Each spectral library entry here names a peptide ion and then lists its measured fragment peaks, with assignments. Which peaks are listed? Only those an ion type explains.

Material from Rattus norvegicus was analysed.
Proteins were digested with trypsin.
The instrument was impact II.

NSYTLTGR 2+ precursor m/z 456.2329
174.089 23 a2
202.082 7 b2
215.114 16 y2-NH3
232.140 6 y2
316.158 17 y3-NH3
449.165 9 b4-NH3
547.319 100 y5
561.260 16 b5-H2O
710.382 54 y6
797.420 27 y7
Conf.: 0.99

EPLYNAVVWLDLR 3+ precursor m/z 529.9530
288.203 38 y2
343.187 19 y5-NH3++
403.230 9 y3
516.313 58 y4
599.276 31 b5-H2O
684.382 6 y5-H2O
688.330 25 b6
702.393 100 y5
801.456 43 y6
886.468 13 b8
Conf.: 0.99

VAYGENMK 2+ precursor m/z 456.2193
171.113 7 b2
375.166 12 y3-NH3
392.200 14 y3
503.224 8 y4-H2O
521.239 12 y4
578.259 100 y5
723.318 10 y6-H2O
724.299 12 y6-NH3
741.323 98 y6
812.360 39 y7
Conf.: 0.99

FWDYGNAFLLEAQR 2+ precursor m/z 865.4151
159.093 38 immonium W
303.173 25 y2
306.159 77 a2
334.153 67 b2
374.218 50 y3
449.182 81 b3
503.257 51 y4
616.345 74 y5
729.419 100 y6
876.498 78 y7
1061.560 27 y9
1118.585 63 y10
1264.634 20 y11-NH3
1281.655 52 y11
1396.673 80 y12
Conf.: 0.99

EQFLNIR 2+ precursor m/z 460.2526
175.117 58 y1
240.098 25 b2-H2O
241.079 11 b2-NH3
271.173 16 y2-NH3
385.220 12 y3-NH3
387.168 14 b3-H2O
402.245 45 y3
405.176 13 b3
515.331 55 y4
662.393 100 y5
790.452 11 y6
Conf.: 0.99